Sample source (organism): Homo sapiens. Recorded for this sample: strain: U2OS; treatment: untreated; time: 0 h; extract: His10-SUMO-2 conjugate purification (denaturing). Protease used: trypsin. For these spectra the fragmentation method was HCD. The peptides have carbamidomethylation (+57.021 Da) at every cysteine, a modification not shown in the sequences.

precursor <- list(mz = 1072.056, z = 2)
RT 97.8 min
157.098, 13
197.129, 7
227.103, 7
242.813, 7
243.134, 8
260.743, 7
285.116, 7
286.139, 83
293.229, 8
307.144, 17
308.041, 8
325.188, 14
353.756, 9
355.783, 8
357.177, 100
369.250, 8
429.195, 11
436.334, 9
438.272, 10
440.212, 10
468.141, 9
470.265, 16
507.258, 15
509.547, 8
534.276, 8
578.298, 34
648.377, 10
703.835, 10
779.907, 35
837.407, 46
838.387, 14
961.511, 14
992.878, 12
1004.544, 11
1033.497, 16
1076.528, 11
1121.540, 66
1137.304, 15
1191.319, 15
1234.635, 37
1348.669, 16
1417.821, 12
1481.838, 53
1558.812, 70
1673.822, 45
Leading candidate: [Carbamyl]-LEAIDPLNLGNICVATVCK, 90%
PTMs: carbamylation on the N-terminus
Molecular formula: C91H155N25O30S2
Bonds covered: 12 of 18
From protein: Lethal(3)malignant brain tumor-like protein 2 (L3MBTL2, Q969R5)
Protein's organism: Homo sapiens
Neutral mass: 2142.097 Da
Residues the ladder does not order: P6-L7, G10-I12, C13-V14, T16-V17, C18-K19
Peak identities:
ion	m/z
b3	357.18
b2	286.14
y14	1558.81
y10	1121.54
y7	837.41
y15	1673.82
y11	1234.64
y14++	779.91
y5	578.30
y2	307.14
b4	470.27
y12	1348.67
y4	507.26
internal PLN	325.19
b1	157.10
b9-H2O	1004.54
internal EAID	429.20
internal DPLN	440.21
internal PLNL	438.27